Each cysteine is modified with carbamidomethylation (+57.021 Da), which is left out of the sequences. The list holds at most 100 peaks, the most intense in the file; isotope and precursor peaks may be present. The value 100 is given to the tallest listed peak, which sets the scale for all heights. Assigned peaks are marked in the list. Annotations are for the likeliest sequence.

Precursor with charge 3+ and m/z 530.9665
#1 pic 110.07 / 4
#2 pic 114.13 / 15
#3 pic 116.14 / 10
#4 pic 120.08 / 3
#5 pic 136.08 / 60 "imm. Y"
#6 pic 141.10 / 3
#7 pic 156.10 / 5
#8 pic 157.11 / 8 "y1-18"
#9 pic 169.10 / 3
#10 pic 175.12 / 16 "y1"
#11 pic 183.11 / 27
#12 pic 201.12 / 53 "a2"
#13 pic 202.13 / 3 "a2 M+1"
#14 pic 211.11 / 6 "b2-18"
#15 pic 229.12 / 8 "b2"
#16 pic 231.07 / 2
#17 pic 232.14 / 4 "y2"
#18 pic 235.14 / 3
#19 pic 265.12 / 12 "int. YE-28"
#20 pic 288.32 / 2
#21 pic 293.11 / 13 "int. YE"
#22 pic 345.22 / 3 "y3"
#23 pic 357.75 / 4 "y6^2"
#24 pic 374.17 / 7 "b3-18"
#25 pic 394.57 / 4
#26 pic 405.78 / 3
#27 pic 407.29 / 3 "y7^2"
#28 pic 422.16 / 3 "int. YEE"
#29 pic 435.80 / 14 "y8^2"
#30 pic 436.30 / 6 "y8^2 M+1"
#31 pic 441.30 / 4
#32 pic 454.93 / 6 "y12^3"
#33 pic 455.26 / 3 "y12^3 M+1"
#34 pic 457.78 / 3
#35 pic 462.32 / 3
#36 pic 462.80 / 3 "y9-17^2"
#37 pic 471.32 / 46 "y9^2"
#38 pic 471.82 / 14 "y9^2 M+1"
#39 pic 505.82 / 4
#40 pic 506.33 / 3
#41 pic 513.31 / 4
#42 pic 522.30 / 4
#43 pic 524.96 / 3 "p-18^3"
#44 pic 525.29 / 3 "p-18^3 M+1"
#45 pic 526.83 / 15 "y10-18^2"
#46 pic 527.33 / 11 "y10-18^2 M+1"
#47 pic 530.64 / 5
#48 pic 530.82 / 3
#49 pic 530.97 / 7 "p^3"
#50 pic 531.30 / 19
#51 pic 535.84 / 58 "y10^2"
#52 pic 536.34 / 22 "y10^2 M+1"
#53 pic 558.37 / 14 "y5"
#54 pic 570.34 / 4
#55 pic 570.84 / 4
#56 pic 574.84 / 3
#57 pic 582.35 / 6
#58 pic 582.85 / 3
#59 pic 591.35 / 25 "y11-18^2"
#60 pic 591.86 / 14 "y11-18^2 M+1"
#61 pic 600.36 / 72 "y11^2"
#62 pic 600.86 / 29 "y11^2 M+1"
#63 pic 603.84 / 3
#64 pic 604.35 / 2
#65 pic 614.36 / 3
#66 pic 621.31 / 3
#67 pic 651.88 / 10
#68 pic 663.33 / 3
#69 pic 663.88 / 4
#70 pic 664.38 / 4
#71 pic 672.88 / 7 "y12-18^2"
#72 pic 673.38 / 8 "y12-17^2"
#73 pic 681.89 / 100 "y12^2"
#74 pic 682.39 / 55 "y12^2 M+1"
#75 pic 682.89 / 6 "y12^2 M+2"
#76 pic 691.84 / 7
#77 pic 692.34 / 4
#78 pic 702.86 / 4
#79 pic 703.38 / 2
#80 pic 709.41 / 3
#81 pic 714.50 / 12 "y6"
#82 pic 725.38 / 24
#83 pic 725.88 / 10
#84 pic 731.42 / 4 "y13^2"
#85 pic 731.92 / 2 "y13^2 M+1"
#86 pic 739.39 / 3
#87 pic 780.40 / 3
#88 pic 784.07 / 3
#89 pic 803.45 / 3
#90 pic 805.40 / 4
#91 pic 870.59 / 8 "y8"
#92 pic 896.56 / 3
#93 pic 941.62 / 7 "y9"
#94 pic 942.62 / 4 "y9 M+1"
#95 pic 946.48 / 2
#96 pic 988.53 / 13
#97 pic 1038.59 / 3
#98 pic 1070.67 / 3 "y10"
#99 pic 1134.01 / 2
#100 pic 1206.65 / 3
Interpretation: EVYEEAGVK[+28.0313]GK[+28.0313]LGR (confidence 90%)
Formula: C71H119N19O22
Calculated monoisotopic mass: 1589.8777 Da
Precursor mass error: -0.0 ppm
Bonds covered: 12 of 13
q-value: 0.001
Measured neutral mass: 1589.878 Da
Residues whose order the peaks leave open: G10-K11

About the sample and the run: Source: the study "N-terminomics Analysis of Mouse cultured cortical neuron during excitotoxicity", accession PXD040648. The sample is from Mus musculus. Conditions of this sample: strain: C57BL/6; material: primary cortical neurons (embryonic, 7 days in vitro); medium: neurobasal medium with B27; extract: N-terminal peptide enrichment (TAILS); fraction: fraction 2. The protease used was trypsin. MS/MS on LTQ Orbitrap, fragmentation by HCD.